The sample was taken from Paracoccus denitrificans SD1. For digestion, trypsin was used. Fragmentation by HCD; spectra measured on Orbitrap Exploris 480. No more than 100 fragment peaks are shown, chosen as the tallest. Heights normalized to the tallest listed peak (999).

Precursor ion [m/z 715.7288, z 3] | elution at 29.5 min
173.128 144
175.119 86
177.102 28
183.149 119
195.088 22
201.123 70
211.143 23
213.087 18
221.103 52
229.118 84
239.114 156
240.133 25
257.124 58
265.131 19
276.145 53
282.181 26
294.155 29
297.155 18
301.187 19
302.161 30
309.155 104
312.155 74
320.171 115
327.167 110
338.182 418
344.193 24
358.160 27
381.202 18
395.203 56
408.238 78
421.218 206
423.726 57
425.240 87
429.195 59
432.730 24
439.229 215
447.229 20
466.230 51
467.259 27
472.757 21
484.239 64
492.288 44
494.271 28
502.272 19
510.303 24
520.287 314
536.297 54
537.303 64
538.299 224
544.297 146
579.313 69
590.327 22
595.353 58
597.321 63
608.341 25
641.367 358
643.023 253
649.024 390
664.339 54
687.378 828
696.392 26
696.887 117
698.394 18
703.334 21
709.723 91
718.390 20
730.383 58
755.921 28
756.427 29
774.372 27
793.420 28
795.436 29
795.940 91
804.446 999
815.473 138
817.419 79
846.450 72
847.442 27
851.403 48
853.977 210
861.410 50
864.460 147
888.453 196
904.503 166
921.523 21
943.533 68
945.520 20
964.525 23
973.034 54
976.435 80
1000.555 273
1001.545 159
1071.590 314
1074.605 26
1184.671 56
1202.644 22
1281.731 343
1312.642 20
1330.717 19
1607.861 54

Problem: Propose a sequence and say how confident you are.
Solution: TVHTVPTQPIAGQKPGTSGLR
ID confidence: 99%
Could also be: n/a

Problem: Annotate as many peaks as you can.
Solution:
y1 +R 175.12
y6 590.33
y7 +P 687.38
y7²⁺ 344.19
y8 +K 815.47
y8²⁺ 408.24
y9 +Q 943.53
y10 +G 1000.56
y11 +A 1071.59
y11²⁺ 536.30
y12 +I 1184.67
y13 +P 1281.73
y13²⁺ 641.37
y15²⁺ +TQ 755.92
y16²⁺ +P 804.45
y17²⁺ +V 853.98
y18²⁺ +T 904.50
y19²⁺ +H 973.03
y19³⁺ 649.02
b2 +TV 201.12
b3 +H 338.18
b4 +T 439.23
b5 +V 538.30
b8 +PTQ 864.46
b8²⁺ 432.73
b10 +PI 1074.61
b12 +AG 1202.64
b13 +Q 1330.72
y14-H2O²⁺ 696.39
y14-NH3²⁺ 696.89
y16-H2O²⁺ 795.44
y16-NH3²⁺ 795.94
y19-NH3²⁺ 964.53
b3-H2O 320.17
b4-H2O 421.22
b5-H2O 520.29
b7-H2O 718.39
b8-H2O 846.45
b8-H2O²⁺ 423.73
a2 173.13
a5 510.30
precursor-H2O³⁺ 709.72
int(PI-CO) 183.15
int(PI) 211.14
int(HT-H2O) 221.10
int(HT) 239.11
int(AGQ) 257.12
int(PIA) 282.18
int(PTQ-H2O) 309.16
int(PTQ) 327.17
int(PIAGQ) 467.26
int(PTQPI) 537.30
int(PIAGQK) 595.35
int(PTQPIA) 608.34
y15²⁺ iso1 756.43